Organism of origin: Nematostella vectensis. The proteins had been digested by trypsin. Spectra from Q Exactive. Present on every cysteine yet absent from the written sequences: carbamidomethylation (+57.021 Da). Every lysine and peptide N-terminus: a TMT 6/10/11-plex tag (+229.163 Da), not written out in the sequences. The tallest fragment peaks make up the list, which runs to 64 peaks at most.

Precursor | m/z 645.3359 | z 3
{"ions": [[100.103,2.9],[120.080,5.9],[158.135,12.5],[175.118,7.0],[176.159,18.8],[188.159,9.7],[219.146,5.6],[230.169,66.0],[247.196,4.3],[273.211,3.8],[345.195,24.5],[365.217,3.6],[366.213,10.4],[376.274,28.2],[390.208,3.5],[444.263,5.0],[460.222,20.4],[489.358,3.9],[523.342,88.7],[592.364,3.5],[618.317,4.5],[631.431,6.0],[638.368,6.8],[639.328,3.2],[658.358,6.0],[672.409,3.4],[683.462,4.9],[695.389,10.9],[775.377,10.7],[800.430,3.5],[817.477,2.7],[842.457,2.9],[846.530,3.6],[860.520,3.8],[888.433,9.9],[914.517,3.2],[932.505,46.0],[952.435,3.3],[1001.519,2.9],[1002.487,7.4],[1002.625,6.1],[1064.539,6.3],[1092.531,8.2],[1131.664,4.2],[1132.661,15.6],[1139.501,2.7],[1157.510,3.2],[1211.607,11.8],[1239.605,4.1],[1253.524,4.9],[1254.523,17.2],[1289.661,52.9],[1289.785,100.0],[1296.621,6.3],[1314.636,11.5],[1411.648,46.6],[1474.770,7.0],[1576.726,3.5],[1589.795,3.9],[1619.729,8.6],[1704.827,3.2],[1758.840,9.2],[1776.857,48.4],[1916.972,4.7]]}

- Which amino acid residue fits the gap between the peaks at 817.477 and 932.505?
  The step is 115.028; aspartate (D) has residue mass 115.027 and matches it.

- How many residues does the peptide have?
  Residues: 10.

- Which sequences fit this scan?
  * DDKDCFGN[Deamidated]FK	confident

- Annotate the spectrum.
  y(2) (523.342); cleaved tag (230.169); b(8) (1411.648); b(4) (932.505); y(1) (376.274); b(1) (345.195); b(2) (460.222); a(6) (1211.607); y(4) (695.389); b(5) (1092.531); y(6) (1002.487); y(8) (1474.770); y(3) (638.368); b(7) (1296.621); a(5) (1064.539); immonium F (120.080); b(6) (1239.605); y(9) (1589.795); precursor-H2O^3 (639.328); y(5) (842.457); b(3) (817.477)

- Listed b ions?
  b1, b2, b3, b4, b5, b6, b7 and b8.